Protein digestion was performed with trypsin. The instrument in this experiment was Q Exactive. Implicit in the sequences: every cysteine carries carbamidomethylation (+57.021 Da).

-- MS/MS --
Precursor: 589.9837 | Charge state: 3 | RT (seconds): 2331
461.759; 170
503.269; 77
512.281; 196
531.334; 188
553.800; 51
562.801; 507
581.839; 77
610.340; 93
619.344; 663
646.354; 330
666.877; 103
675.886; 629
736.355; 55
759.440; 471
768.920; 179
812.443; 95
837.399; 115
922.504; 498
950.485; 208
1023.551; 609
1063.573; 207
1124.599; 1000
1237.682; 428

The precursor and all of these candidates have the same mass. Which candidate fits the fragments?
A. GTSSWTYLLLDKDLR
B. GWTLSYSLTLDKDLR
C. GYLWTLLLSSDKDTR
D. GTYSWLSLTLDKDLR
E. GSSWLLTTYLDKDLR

Candidate E, GSSWLLTTYLDKDLR.

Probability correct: 99%
Interpreted peaks:
461.759	y7++
503.269	y8-H2O++
512.281	y8++
553.800	y9-H2O++
562.801	y9++
610.340	y10-H2O++
619.344	y10++
646.354	y5+
666.877	y11-H2O++
675.886	y11++
759.440	y6+
768.920	y12++
812.443	y13++
922.504	y7+
1023.551	y8+
1124.599	y9+
1237.682	y10+